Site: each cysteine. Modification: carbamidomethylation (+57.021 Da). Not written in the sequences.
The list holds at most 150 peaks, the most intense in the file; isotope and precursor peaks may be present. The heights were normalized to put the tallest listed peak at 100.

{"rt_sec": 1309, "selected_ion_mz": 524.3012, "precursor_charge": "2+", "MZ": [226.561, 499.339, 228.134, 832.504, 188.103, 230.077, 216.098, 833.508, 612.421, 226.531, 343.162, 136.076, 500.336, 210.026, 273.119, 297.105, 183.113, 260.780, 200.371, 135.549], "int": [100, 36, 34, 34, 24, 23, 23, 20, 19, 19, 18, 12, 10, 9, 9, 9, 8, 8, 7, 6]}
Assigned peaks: [(499.339, "y4"), (612.421, "y5 +L"), (832.504, "y7 +GY"), (216.098, "b2 +NT"), (273.119, "b3 +G"), (188.103, "a2"), (136.076, "immonium Y"), (833.508, "y7 isotope")]
Assignment: NTGYLPVRK
Reliability: confident, 99%
Not ruled out: -
Molecular formula: C47H78N14O13
Monoisotopic mass: 1046.5873 Da
Intensity explained: 41%
Cleavages seen: 4 of 8
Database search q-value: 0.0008
From protein: ABC transporter substrate-binding protein (ENT78_02255, A0A7V4KBX5)
Residues: 333-341
Precursor neutral mass: 1046.588 Da
Peptide ends: one end was not made by the enzyme
Order taken from the database: N1-T2, P6-K9

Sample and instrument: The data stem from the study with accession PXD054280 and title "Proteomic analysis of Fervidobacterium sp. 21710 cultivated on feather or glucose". The proteins were cleaved with trypsin. Mass spectrometer used: Orbitrap Exploris 480.